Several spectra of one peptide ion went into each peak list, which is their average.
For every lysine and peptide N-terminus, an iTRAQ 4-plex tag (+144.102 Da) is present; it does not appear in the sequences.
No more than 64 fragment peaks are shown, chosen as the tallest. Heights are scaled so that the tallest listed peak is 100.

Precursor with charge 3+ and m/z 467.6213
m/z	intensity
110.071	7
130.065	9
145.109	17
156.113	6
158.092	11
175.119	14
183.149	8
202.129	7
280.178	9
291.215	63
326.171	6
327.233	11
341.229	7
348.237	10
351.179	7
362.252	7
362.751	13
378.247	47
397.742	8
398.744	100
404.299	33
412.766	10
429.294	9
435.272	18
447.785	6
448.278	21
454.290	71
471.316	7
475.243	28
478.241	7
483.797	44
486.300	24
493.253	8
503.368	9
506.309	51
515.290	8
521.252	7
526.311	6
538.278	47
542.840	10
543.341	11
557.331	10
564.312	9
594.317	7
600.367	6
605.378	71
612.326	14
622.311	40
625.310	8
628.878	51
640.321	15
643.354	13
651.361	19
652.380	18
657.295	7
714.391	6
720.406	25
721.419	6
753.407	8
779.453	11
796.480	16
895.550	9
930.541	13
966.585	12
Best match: GLRPLDVAFLR
Probability: 0.99
Modifications: only the fixed ones
Chemical formula: C62[13C]3H109N18[15N]O15
Theoretical neutral mass: 1399.8422 Da
Matched peaks: y_1 at 175.119, y_3 at 435.272, y_4 at 506.309, y_5 at 605.378, y_6 at 720.406, y_8 at 930.541, y_10^2+ at 600.367, b_1 at 202.129, b_3 at 471.316, b_5^2+ at 341.229, b_6 at 796.480, b_6^2+ at 398.744, b_7 at 895.550, b_7^2+ at 448.278, b_8 at 966.585, b_8^2+ at 483.797, b_9^2+ at 557.331, y_1-NH3 at 158.092, b_3-NH3 at 454.290, b_6-NH3 at 779.453, int PLD at 326.171, int PLDVAF at 643.354, intact tag at 145.109, y_6 M+1 at 721.419

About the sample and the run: The sample analysed here came from Plasmodium falciparum. Fragmentation mode: HCD.